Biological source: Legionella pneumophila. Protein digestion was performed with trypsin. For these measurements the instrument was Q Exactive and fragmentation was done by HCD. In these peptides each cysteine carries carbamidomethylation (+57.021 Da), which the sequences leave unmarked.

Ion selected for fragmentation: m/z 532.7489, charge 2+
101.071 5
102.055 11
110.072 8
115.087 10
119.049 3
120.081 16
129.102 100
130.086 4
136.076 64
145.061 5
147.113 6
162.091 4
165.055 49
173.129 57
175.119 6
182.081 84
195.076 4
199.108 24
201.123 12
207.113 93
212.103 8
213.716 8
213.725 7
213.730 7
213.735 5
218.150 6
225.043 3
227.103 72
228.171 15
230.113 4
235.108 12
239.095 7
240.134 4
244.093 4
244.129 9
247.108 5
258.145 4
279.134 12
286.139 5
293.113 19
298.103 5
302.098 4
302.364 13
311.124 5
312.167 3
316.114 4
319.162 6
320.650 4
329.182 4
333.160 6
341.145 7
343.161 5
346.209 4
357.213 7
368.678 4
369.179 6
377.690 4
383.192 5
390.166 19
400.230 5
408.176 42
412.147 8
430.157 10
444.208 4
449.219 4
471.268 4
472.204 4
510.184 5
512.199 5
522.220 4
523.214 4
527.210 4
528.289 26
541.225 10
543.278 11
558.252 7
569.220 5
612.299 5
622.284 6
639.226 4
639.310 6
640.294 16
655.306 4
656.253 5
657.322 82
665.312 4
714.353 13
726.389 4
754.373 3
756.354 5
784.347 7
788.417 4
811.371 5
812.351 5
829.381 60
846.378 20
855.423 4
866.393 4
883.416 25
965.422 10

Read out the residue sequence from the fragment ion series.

The precursor ion at m/z 532.7489 carries charge 2+, so its neutral mass is 1063.483 Da.

For the y series, read from the C-terminus and start from water plus a proton (19.018):
y1 182.081: +163.063 = Y
y2 311.124: +129.043 = E
y3 408.176: +97.052 = P
y4 522.220: +114.044 = N
y ion 965.422: +443.202 = residues left unassigned
MH+ - last y ion: 99.07 = V

b series, N-terminal end first, starting from the mass of a proton (1.007):
b2 228.171: +227.164 = possibly K + V (order not shown)
b3 357.213: +129.042 = E
b ion 543.278: +186.065 = possibly W, or A + D, or E + G (order not shown)
b ion 657.322: +114.044 = N
b ion 754.373: +97.051 = P
b ion 883.416: +129.043 = E
Subtracting water and the last b ion from MH+: 163.06 = Y

Given the precursor mass, the b ion at 228.171 and the y ion at 965.422 break bonds that are 128.10 apart: K

Together the steps give VKE[186.065]NPEY, with each open stretch written as its mass.

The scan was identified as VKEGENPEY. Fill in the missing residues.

Gap 186.065 -> GE (186.064)
The whole peptide comes to 1063.482 Da, against 1063.483 measured.

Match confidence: high
Explained peaks:
102.055,immonium E
136.076,immonium Y
182.081,y1
199.108,b4-NH3^2
228.171,b2
293.113,y2-H2O
298.103,int(EGE-H2O)
311.124,y2
316.114,int(EGE)
320.650,b6-NH3^2
341.145,int(ENP)
357.213,b3
369.179,b7-NH3^2
377.690,b7^2
390.166,y3-H2O
408.176,y3
430.157,int(EGEN)
444.208,int(KEGE)
522.220,y4
543.278,b5
639.310,b6-H2O
640.294,b6-NH3
657.322,b6
754.373,b7
855.423,a8
866.393,b8-NH3
883.416,b8
965.422,y8